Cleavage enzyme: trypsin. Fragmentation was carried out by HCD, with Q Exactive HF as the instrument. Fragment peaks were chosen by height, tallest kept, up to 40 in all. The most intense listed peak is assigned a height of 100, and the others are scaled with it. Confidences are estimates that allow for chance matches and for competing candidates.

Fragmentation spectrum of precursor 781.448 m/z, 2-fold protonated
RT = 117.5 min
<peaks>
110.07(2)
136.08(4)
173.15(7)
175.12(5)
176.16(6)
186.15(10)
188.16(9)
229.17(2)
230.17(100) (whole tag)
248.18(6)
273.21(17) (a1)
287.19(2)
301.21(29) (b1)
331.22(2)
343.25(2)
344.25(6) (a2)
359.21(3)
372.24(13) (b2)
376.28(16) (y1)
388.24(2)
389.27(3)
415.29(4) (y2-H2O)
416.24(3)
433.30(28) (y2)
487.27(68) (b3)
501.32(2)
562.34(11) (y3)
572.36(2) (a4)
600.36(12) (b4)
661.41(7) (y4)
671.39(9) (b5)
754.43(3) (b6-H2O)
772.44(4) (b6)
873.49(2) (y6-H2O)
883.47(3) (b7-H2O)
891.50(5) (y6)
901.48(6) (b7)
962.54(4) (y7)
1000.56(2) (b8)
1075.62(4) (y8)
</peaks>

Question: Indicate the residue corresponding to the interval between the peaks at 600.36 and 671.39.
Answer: The two peaks differ by 71.03; this matches alanine (A), residue mass 71.04.

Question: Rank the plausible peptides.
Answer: (tmt)-AADIATEVEGK(tmt) (prob. 99%)

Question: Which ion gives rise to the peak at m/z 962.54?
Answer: The annotation at m/z 962.54 is y7, which stands for the last 7 residues (ATEVEGK), charge 1+.

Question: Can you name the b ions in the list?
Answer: b1, b2, b3, b4, b5, b6, b7 and b8.